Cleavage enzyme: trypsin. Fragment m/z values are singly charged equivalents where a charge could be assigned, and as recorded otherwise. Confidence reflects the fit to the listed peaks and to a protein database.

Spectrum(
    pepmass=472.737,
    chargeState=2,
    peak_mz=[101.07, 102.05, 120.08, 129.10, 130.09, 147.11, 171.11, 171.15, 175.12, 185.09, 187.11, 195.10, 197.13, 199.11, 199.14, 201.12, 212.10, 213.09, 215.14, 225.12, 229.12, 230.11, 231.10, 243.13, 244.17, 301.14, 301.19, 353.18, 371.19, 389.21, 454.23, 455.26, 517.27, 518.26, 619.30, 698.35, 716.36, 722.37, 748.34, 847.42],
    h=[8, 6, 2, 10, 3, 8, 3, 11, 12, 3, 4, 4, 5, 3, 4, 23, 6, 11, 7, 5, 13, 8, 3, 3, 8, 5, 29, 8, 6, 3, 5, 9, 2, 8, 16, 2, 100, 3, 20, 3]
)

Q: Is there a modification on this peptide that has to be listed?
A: No, there is none to report.

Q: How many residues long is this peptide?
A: 8 amino acid residues.

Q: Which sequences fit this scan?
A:
#1 VEPTEVDR, 0.99

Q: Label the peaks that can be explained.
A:
102.05,immonium E
171.11,int PT-CO
175.12,y1+
199.11,int PT
201.12,a2+
213.09,int TE-H2O
229.12,b2+
231.10,int TE
389.21,y3+
518.26,y4+
619.30,y5+
698.35,y6-H2O+
716.36,y6+